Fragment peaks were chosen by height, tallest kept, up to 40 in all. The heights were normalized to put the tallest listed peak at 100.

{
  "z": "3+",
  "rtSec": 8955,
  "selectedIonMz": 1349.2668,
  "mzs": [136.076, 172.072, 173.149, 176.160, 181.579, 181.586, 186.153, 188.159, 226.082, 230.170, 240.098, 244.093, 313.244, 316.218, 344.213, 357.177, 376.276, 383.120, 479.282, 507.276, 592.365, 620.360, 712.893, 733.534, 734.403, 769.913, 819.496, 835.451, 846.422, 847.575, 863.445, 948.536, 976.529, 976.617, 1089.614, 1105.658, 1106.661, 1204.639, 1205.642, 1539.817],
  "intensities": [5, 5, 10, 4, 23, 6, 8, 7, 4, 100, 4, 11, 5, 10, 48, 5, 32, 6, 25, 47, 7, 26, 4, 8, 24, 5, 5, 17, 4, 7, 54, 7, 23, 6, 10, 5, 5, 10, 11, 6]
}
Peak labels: immonium Y (136.076); int. GN (172.072); int. NE-H2O (226.082); cleaved tag (230.170); int. NE (244.093); a1 (316.218); b1 (344.213); int. INE (357.177); y1 (376.276); a2 (479.282); b2 (507.276); a3 (592.365); b3 (620.360); y8-H3PO4++ (712.893); y2 (733.534); b4 (734.403); y9-H3PO4++ (769.913); a5 (835.451); b5-NH3 (846.422); y3 (847.575); b5 (863.445); a6 (948.536); b6 (976.529); y4 (976.617); b7 (1089.614); y5 (1105.658); y5 13C (1106.661); b8 (1204.639); b8 13C (1205.642)
Proposed sequence: (tmt)-NYINEILDES(ph)S(ph)EDDGNVINS(ph)SYEENK(tmt)K(tmt) (45%); or (tmt)-NYINEILDES(ph)S(ph)EDDGNVINSS(ph)YEENK(tmt)K(tmt) (40%)
The site of the modification is ambiguous.
From protein: Elongator complex protein 3, putative (PF3D7_1227800, Q8I5E0) | Position in protein: 52-78 | Species: Plasmodium falciparum

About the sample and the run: This one is from Plasmodium falciparum 3D7. Recorded for this sample: strain: 3D7 DiCre PP7-HA:loxP; material: schizonts (saponin-lysed parasite pellet); medium: RPMI 1640 with Albumax II in human erythrocytes; extract: SMOAC phosphopeptide enrichment, basic reversed-phase fractionation; tmt channels: vehicle (DMSO) vs rapamycin-induced PP7 disruption, 5 each; fraction: fraction 4. The enzyme used for digestion was trypsin. The measurements used Orbitrap Eclipse as the mass spectrometer and HCD for fragmentation.